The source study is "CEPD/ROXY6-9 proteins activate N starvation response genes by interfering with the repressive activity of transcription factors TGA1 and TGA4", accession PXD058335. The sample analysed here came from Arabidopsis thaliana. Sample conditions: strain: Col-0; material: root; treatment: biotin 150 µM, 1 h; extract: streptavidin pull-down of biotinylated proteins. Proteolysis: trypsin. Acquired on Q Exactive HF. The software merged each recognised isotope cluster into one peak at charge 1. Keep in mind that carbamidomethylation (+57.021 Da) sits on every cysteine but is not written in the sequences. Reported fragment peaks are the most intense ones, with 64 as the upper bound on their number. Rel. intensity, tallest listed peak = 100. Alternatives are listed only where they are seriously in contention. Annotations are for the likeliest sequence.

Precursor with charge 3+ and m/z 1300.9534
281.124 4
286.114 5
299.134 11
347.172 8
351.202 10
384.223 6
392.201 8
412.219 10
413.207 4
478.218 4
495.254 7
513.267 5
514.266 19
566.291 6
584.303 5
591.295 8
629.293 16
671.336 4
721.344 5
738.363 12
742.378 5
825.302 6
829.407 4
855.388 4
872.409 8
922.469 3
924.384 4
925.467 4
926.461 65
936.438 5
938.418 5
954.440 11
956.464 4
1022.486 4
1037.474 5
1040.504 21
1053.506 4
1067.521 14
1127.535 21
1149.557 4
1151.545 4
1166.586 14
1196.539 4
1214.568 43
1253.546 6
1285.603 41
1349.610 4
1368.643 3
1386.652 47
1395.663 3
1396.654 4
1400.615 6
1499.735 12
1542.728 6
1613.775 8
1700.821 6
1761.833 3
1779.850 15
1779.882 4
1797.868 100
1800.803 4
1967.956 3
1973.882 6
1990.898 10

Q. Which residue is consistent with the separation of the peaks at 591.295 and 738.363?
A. They sit 147.068 apart, and that matches phenylalanine (F) (residue mass 147.068).

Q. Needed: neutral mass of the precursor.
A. 3899.838 Da. Working: subtract the proton mass 1.00728 from the m/z, then multiply by 3.

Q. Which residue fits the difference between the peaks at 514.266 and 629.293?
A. Measured gap 115.027 versus residue mass 115.027: a match to aspartate (D).

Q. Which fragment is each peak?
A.
- y3, 351.202
- y4, 514.266
- y5, 629.293
- y6, 742.378
- y7, 829.407
- y8, 926.461
- y9, 1040.504
- y10, 1127.535
- y11, 1214.568
- y12, 1285.603
- y13, 1386.652
- y14, 1499.735
- y15, 1613.775
- y16, 1700.821
- y17, 1797.868
- y19, 1967.956
- b3, 392.201
- b5, 591.295
- b6, 738.363
- b8, 954.440
- b9, 1067.521
- b10, 1166.586
- b12, 1395.663
- b13, 1542.728
- b17, 1990.898
- y9-H2O, 1022.486
- y13-H2O, 1368.643
- y17-H2O, 1779.850
- b6-NH3, 721.344
- b10-NH3, 1149.557
- b17-NH3, 1973.882
- int(PSN-H2O), 281.124
- int(NNG), 286.114
- int(PSN), 299.134
- int(FAQ), 347.172
- int(LPSN), 412.219
- int(PSNLT), 513.267
- int(PSNLTA), 584.303
- b12+i, 1396.654

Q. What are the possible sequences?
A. LMFAQFSELVNDFYNNGLPSNLTASSNPSLDYGFK
How sure: almost certain, 99%

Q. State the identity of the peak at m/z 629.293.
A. The ion at m/z 629.293 is y5, corresponding to the last 5 residues (DYGFK), charge 1+.

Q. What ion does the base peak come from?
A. The signal at m/z 1797.868 corresponds to y17, namely the last 17 residues (PSNLTASSNPSLDYGFK), charge 1+.